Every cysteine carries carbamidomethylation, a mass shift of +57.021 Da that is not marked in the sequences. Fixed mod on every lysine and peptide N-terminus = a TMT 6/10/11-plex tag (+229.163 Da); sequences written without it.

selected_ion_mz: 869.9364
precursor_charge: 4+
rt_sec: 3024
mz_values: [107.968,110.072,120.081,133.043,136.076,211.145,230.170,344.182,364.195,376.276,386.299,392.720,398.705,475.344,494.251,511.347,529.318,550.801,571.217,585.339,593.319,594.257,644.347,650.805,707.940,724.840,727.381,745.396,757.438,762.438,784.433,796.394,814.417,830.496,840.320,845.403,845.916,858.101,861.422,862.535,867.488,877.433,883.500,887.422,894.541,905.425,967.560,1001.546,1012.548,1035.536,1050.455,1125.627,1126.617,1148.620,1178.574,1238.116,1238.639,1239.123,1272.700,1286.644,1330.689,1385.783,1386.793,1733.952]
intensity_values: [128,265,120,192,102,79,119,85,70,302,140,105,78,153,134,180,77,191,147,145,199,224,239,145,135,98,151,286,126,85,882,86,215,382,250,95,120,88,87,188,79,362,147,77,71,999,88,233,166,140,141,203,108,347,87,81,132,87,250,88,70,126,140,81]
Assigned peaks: Imm-H at 110.072; Imm-F at 120.081; Imm-C(cam) at 133.043; PL internal at 211.145; intact tag at 230.170; y7^2 at 392.720; b3 at 529.318; PPSCE internal at 571.217; b4 at 644.347; b5-18 at 727.381; b5 at 745.396; y7 at 784.433; y23^3 at 858.101; a6 at 877.433; y8 at 883.500; b6-18 at 887.422; b6 at 905.425; y18^2 at 1001.546; y9 at 1012.548; y10 at 1125.627; y22^2 at 1238.116; y11 at 1272.700; y23^2 at 1286.644; y12 at 1385.783; y12+i at 1386.793
Top candidate: LGEDTCPPSCEPGDPLHLFLEVPSSQPLR
Estimated confidence: probable, 90%
PTMs: only the fixed ones
Bonds covered: 12 of 28
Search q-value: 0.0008
Source protein: Protein 4.2 (Epb42, A6HPL9)
Residues: 458-486
Organism: Rattus norvegicus

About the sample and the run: The sample analysed here came from Rattus norvegicus. Conditions of this sample: material: adenohypophysis; multiplexed conditions: negative control and GnRH (gonadorelin) treated. Enzyme used for proteolysis: trypsin. The measurements used Q Exactive HF as the mass spectrometer and HCD for fragmentation.